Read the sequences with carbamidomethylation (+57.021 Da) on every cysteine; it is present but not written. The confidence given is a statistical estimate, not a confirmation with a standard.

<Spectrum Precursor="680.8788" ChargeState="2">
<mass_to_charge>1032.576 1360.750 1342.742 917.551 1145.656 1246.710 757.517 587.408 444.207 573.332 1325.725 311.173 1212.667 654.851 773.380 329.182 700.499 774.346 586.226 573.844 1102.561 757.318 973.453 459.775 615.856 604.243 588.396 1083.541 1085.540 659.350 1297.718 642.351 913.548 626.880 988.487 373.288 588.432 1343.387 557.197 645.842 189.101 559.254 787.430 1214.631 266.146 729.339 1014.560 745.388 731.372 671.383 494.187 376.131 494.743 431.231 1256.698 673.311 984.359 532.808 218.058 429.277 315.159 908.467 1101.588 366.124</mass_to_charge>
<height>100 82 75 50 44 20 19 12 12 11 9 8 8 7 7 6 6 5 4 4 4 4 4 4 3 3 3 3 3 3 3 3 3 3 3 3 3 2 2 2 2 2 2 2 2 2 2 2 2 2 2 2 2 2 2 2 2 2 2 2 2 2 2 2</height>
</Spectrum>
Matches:
1. NTLDCGLK[hydroxyisobutyryl]ILK [0.90]
PTMs: hydroxyisobutyrylation on K8
Precursor error: -0.1 ppm
Share of listed intensity explained: 68%
Bond coverage: 9 of 10
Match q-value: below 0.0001
Protein: Tricarboxylate transport protein, mitochondrial (Slc25a1, Q8JZU2)
Order not shown by the fragments: none
Peak identities:
m/z 218.058: int. CG
m/z 311.173: b3-18
m/z 329.182: b3
m/z 373.288: y3
m/z 444.207: b4
m/z 494.743: b8(2+)
m/z 573.332: y9(2+)
m/z 586.226: b5-18
m/z 587.408: y4
m/z 604.243: b5
m/z 700.499: y5
m/z 757.318: b7-17
m/z 757.517: y6
m/z 774.346: b7
m/z 917.551: y7
m/z 988.487: b8
m/z 1014.560: y8-18
m/z 1032.576: y8
m/z 1083.541: b9-18
m/z 1145.656: y9
m/z 1214.631: b10
m/z 1246.710: y10
m/z 1360.750: prec

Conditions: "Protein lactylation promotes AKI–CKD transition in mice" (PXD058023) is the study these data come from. Source species: Mus musculus. Recorded for this sample: material: kidney. The peptides come from proteins digested with trypsin. Measured on timsTOF Pro. Multiply charged fragments may be listed at their singly charged m/z, since the data were charge-deconvoluted.